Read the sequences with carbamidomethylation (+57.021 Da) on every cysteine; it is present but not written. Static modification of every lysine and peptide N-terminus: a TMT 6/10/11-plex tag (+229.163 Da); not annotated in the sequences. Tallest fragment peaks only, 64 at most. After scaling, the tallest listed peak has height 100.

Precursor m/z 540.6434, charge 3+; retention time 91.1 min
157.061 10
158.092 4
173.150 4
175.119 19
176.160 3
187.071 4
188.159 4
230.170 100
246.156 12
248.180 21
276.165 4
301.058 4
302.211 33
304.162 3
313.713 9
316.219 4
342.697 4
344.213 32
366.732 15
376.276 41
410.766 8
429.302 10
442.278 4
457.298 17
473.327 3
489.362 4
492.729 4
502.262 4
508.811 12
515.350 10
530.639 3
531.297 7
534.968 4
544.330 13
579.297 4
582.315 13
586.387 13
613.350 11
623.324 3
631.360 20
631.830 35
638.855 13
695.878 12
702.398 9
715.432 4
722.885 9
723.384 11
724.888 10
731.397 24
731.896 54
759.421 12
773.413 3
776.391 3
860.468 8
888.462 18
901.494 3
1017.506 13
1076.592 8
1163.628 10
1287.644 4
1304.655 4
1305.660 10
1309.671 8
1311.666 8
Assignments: 376.276 y1+ +K; 302.211 y3++ +AR; 366.732 y4++ +E; 1076.592 y8+; 1163.628 y9+ +S; 582.315 y9++; 638.855 y10++ +L; 344.213 b1+ +N; 457.298 b2+ +L; 544.330 b3+ +S; 631.360 b4+ +S; 702.398 b5+ +A; 759.421 b6+ +G; 888.462 b7+ +E; 1017.506 b8+ +E; 515.350 y2-NH3+; 586.387 y3-NH3+; 715.432 y4-NH3+; 901.494 y6-NH3+; 613.350 b4-H2O+; 316.219 a1+; 429.302 a2+; 860.468 a7+; 534.968 precursor-NH3+++; 187.071 int(GE); 230.170 cleaved tag
Candidates:
#1 NLSSAGEEARK 0.99
PTMs: only the fixed ones; Chemical formula: C62[13C]8H120N18[15N]2O23; Bond coverage: 9 of 10; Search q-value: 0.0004; Observed mass: 1618.908 Da; Order not shown by the fragments: A9-R10

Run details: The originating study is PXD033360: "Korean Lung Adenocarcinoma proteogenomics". The material is from Homo sapiens. For digestion, trypsin was used. MS instrument: Q Exactive | fragmentation: HCD.